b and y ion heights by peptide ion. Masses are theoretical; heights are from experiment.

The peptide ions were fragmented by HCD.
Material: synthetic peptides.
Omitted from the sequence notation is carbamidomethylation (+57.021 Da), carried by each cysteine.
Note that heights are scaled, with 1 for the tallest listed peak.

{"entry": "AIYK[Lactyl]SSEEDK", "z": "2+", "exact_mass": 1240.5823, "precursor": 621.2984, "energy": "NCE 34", "peaks": [[147.11, 0.216, "y1"], [185.13, 0.202, "b2"], [262.14, 0.158, "y2"], [348.19, 0.026, "b3"], [391.18, 0.085, "y3"], [447.71, 0.024, "y7^2"], [520.22, 0.065, "y4"], [529.24, 0.171, "y8^2"], [548.31, 0.017, "b4"], [607.26, 0.177, "y5"], [694.29, 1.000, "y6"], [894.41, 0.493, "y7"], [1057.47, 0.707, "y8"], [1095.48, 0.021, "b9"]]}

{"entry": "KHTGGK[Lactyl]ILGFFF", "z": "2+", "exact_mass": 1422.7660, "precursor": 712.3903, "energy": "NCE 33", "peaks": [[166.09, 0.431, "y1"], [266.16, 0.142, "b2"], [313.15, 1.000, "y2"], [341.19, 0.071, "b6^2"], [397.73, 0.124, "b7^2"], [454.27, 0.079, "b8^2"], [482.78, 0.134, "b9^2"], [529.29, 0.109, "y9^2"], [556.32, 0.188, "b10^2"], [681.37, 0.257, "b6"], [794.45, 0.375, "b7"], [907.54, 0.265, "b8"], [964.56, 0.505, "b9"], [1111.63, 0.940, "b10"], [1258.69, 0.122, "b11"]]}

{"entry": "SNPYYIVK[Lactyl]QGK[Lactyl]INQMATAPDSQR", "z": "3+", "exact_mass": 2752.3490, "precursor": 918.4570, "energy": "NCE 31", "peaks": [[175.12, 0.376, "y1"], [202.08, 0.214, "b2"], [299.14, 0.128, "b3"], [301.65, 0.013, "y5^2"], [303.18, 0.033, "y2"], [387.69, 0.057, "y7^2"], [390.21, 0.482, "y3"], [462.20, 0.171, "b4"], [602.29, 1.000, "y5"], [625.26, 0.161, "b5"], [673.33, 0.449, "y6"], [738.35, 0.129, "b6"], [768.41, 0.013, "b12^2"], [774.37, 0.681, "y7"], [837.41, 0.081, "b7"], [845.41, 0.813, "y8"], [958.98, 0.087, "y16^2"], [976.45, 0.820, "y9"], [1037.53, 0.134, "b8"], [1104.51, 0.226, "y10"], [1165.59, 0.044, "b9"], [1218.55, 0.181, "y11"], [1222.61, 0.043, "b10"], [1276.64, 0.016, "y21^2"], [1331.64, 0.107, "y12"], [1333.67, 0.041, "y22^2"], [1531.75, 0.003, "y13"], [1588.77, 0.022, "y14"], [1916.95, 0.014, "y16"]]}

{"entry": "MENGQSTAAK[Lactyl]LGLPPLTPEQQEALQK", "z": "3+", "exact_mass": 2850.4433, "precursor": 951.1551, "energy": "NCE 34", "peaks": [[147.11, 0.146, "y1"], [261.09, 0.061, "b2"], [275.17, 0.087, "y2"], [388.26, 0.045, "y3"], [432.15, 0.030, "b4"], [459.29, 0.067, "y4"], [535.78, 0.069, "y9^2"], [545.75, 0.039, "b10^2"], [560.21, 0.028, "b5"], [588.34, 0.055, "y5"], [691.37, 0.093, "y12^2"], [716.39, 0.044, "y6"], [739.90, 1.000, "y13^2"], [890.37, 0.099, "b9"], [891.46, 0.027, "b17^2"], [973.49, 0.061, "y8"], [1070.55, 0.558, "y9"], [1090.48, 0.083, "b10"], [1171.60, 0.180, "y10"], [1260.59, 0.079, "b12"], [1284.68, 0.057, "y11"], [1381.73, 0.209, "y12"], [1478.78, 0.547, "y13"]]}

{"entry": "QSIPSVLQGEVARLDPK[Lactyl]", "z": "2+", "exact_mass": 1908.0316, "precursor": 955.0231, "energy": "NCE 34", "peaks": [[329.18, 0.122, "b3"], [426.23, 1.000, "b4"], [725.42, 0.362, "b7"], [999.55, 0.123, "y8"], [1056.57, 0.164, "y9"], [1184.63, 0.862, "y10"], [1483.81, 0.188, "y13"]]}

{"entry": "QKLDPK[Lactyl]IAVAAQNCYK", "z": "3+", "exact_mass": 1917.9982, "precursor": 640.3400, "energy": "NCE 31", "peaks": [[147.11, 0.404, "y1"], [257.16, 0.087, "b2"], [310.18, 0.317, "y2"], [370.24, 0.170, "b3"], [391.72, 1.000, "b6^2"], [427.69, 0.059, "y7^2"], [448.27, 0.715, "b7^2"], [483.78, 0.667, "b8^2"], [485.27, 0.535, "b4"], [533.32, 0.259, "b9^2"], [582.32, 0.441, "b5"], [668.39, 0.175, "b12^2"], [782.44, 0.858, "b6"], [783.35, 0.009, "y6"], [886.95, 0.005, "b15^2"], [895.52, 0.294, "b7"], [895.98, 0.030, "y15^2"], [966.56, 0.346, "b8"], [1024.49, 0.017, "y9"], [1065.63, 0.056, "b9"], [1136.67, 0.035, "b10"], [1207.70, 0.008, "b11"]]}